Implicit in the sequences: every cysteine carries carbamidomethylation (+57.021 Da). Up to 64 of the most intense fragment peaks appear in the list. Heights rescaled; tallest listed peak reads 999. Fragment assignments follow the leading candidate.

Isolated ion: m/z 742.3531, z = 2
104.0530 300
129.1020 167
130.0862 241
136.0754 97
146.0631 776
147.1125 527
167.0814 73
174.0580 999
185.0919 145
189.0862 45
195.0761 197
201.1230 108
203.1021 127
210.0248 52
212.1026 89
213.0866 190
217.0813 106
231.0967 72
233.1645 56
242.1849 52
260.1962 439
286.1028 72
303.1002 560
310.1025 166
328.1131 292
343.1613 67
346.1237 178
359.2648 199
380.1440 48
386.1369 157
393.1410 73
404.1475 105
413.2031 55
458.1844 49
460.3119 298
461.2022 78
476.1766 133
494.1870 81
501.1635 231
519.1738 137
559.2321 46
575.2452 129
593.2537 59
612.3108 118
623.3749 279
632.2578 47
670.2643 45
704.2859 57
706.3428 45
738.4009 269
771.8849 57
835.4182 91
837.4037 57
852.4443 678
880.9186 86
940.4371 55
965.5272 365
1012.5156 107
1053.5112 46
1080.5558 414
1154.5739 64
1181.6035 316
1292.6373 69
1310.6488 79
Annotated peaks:
imm M 104.0530
y1-H2O 129.1020
y1-NH3 130.0862
imm Y 136.0754
a1 146.0631
y1 147.1125
b1 174.0580
int. TD-CO 189.0862
int. TV 201.1230
int. ET-CO 203.1021
int. ET-H2O 213.0866
int. TD 217.0813
int. ET 231.0967
y2-H2O 242.1849
y2 260.1962
b2 303.1002
int. ETD-H2O 328.1131
int. DLN 343.1613
int. ETD 346.1237
y3 359.2648
int. DYT 380.1440
b3-H2O 386.1369
int. NDY 393.1410
b3 404.1475
int. DLND 458.1844
y4 460.3119
int. NDYT 494.1870
b4-H2O 501.1635
b4 519.1738
y5 623.3749
b5 632.2578
y6 738.4009
y7-NH3 835.4182
y7 852.4443
y8 965.5272
y9 1080.5558
y10 1181.6035
y11-H2O 1292.6373
y11 1310.6488
Proposed sequence: (ac)-METDLNDYTVIK
ID confidence: high
Mods: acetylation on the N-terminus
Calculated monoisotopic mass: 1482.6912 Da
Error: +0.3 ppm
Matched intensity: 82%
Backbone bonds with an ion: 11 of 11
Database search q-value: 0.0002
Precursor neutral mass: 1482.692 Da

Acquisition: Enzyme used for proteolysis: trypsin. Measurements were performed with Q Exactive as the instrument.